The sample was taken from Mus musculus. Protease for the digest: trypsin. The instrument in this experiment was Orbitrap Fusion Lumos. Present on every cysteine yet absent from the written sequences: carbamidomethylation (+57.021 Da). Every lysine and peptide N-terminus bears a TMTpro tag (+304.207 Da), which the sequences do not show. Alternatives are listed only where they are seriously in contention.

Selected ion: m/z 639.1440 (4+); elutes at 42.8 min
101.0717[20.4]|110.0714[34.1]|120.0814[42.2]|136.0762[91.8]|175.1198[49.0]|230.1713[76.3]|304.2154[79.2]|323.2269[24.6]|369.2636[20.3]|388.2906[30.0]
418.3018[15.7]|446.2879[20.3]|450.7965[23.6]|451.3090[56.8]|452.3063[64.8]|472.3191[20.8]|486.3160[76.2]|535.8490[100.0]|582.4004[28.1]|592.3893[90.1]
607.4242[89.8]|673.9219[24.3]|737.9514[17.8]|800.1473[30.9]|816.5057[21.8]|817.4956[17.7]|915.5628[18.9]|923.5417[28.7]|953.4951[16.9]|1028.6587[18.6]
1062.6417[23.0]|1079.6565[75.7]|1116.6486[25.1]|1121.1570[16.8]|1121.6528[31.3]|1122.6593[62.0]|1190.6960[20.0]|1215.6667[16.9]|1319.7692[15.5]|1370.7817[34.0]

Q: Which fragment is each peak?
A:
535.85: b4 2+
136.08: Imm-Y
592.39: b5 2+
607.42: y2
304.22: y2 2+
486.32: b3 2+
1079.66: y6
175.12: y1
120.08: Imm-F
1370.78: y8
673.92: b6 2+
450.80: b2 2+
101.07: Imm-Q
369.26: b1 2+
1190.70: y7-NH3
737.95: b7 2+

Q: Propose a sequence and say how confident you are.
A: KYAVLYQPLFDKR (very high, 99%)

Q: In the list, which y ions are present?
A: y1, y2, y6 and y8.